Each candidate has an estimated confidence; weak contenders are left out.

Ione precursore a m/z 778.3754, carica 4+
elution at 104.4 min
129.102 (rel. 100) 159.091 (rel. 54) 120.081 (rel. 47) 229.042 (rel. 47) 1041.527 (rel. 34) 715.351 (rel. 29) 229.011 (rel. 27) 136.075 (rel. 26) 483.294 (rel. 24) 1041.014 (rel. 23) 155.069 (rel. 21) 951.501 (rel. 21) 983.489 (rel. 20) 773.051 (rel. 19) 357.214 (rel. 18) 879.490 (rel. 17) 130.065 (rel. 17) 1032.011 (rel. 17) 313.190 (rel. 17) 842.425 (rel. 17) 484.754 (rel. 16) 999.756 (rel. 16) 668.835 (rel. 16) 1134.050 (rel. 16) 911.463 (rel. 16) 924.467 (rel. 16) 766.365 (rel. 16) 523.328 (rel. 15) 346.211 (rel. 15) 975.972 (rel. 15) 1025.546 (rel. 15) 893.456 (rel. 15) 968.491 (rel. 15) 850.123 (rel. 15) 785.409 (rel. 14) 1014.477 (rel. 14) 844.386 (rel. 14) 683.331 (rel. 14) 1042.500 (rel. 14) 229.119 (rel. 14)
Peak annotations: 715.351 is y7, 844.386 is y8, 357.214 is b3, 842.425 is b15^2, 1041.014 is b18^2, 1134.050 is b19^2, 1032.011 is b18-18^2, 120.081 is immonium F, 136.075 is immonium Y, 159.091 is immonium W
Proposed peptide: KLDPGSEETQTLVREYFSWEGAFQHVG (confidence 0.60) / something else (confidence 0.40)
Precursor neutral mass: 3109.472 Da

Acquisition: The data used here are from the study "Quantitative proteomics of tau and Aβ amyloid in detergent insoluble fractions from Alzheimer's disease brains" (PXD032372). Sampled organism(s): Homo sapiens. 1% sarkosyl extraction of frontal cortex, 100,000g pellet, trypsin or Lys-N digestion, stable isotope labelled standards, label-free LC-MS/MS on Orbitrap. Recorded for this sample: material: frontal cortex; clinical group: Alzheimer's disease. Digestion protease: Lys-N. The fragmentation method was HCD, and the measurements were made on Orbitrap Eclipse.